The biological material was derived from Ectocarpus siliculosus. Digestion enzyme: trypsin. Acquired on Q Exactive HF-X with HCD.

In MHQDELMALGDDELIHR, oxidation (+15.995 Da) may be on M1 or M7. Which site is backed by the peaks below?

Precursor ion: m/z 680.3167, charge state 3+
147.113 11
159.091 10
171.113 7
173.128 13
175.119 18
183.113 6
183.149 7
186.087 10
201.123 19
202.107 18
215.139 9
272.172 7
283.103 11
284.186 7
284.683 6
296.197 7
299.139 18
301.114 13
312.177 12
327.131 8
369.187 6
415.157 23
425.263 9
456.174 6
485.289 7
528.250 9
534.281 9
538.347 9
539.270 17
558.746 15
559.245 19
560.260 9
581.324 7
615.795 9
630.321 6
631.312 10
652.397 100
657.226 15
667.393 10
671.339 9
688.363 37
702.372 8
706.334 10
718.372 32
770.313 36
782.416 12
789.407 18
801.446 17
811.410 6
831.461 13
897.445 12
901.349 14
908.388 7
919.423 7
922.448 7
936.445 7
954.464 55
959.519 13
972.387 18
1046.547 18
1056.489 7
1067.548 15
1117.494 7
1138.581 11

The site of modification is M1; the peptide is M(ox)HQDELMALGDDELIHR. There is a fit between b5 at 657.226 and b6 at 770.313 and M1, and none between b5 at 657.226 and b6 at 770.313 and M7.

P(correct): 99%
Fragment assignments:
175.119,y1
312.177,y2
425.263,y3
538.347,y4
667.393,y5
782.416,y6
897.445,y7
954.464,y8
1067.548,y9
534.281,y9++
1138.581,y10
657.226,b5
770.313,b6
901.349,b7
972.387,b8
936.445,y8-H2O
908.388,b8-CH4SO